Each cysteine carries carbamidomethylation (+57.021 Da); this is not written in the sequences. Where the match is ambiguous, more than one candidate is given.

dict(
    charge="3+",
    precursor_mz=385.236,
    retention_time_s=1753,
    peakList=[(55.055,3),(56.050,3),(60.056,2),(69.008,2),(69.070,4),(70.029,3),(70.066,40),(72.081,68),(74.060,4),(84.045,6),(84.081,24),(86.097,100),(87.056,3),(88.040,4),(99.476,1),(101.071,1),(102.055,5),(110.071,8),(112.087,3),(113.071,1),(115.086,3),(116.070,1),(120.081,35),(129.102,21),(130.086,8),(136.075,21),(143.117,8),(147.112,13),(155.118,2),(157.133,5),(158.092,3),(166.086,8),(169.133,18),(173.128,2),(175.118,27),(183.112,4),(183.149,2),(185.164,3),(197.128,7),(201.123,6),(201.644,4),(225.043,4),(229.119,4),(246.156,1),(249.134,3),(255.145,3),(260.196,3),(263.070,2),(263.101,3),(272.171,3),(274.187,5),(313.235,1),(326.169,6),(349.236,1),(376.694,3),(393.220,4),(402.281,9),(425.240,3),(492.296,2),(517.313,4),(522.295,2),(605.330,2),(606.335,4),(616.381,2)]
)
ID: IPVEVVDVRK - 85%; or something unlisted - 15%
Mods: none; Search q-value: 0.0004; Organism: Phaeodactylum tricornutum; Measured neutral mass: 1152.686 Da; Order taken from the database: I1-V5, V8-R9
Annotated peaks: 147.112 (y1) | 74.060 (y1^2) | 402.281 (y3) | 201.644 (y3^2) | 517.313 (y4) | 616.381 (y5) | 129.102 (y1-18) | 130.086 (y1-17) | 183.149 (a2) | 169.133 (internal PV-28) | 197.128 (internal PV) | 201.123 (internal VE-28) | 229.119 (internal VE) | 326.169 (internal PVE) | 425.240 (internal PVEV) | 70.066 (P immonium) | 72.081 (V immonium) | 84.045 (E-18 immonium) | 84.081 (K-17 immonium) | 86.097 (L/I immonium) | 88.040 (D immonium) | 102.055 (E immonium) | 112.087 (R-17 immonium)

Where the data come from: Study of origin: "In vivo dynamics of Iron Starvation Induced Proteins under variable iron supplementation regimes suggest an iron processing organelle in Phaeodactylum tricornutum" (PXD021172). Origin (species): Phaeodactylum tricornutum. The digestion used trypsin. Mass spectrometer used: Q Exactive Plus.